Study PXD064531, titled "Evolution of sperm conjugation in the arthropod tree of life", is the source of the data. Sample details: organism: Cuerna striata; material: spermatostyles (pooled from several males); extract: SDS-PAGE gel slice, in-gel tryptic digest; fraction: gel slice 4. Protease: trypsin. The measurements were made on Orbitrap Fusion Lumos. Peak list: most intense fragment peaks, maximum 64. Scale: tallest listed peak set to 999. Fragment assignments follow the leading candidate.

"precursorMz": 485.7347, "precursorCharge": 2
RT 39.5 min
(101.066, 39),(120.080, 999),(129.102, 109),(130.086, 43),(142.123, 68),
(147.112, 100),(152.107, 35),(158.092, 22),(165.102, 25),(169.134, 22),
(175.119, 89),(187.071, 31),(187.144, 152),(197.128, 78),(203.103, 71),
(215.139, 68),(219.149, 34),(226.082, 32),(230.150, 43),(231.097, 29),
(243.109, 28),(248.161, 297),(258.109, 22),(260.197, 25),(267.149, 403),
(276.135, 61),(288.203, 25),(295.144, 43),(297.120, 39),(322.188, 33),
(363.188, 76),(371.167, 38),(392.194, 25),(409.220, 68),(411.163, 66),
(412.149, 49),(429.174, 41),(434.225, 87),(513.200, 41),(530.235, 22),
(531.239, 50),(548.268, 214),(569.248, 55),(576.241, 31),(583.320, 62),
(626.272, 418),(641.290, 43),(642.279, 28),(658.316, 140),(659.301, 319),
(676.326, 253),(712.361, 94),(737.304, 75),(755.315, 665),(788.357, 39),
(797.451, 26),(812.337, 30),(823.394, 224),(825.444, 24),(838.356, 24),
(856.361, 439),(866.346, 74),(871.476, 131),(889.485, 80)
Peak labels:
m/z 147.112: y1+ +K
m/z 248.161: y2+ +T
m/z 363.188: y3+ +D
m/z 434.225: y4+ +A
m/z 548.268: y5+ +N
m/z 676.326: y6+ +Q
m/z 823.394: y7+ +F
m/z 295.144: b2+ +FF
m/z 129.102: y1-H2O+
m/z 130.086: y1-NH3+
m/z 230.150: y2-H2O+
m/z 531.239: y5-NH3+
m/z 658.316: y6-H2O+
m/z 659.301: y6-NH3+
m/z 267.149: a2+
m/z 187.071: int. AD
m/z 243.109: int. QN
m/z 276.135: int. FQ
m/z 429.174: int. QNAD
m/z 120.080: immonium F
Best hit: FFQNADTK (confident, 99%)
PTMs: none; Chemical formula: C44H63N11O14; Calculated monoisotopic mass: 969.4556 Da; Error: -0.8 ppm; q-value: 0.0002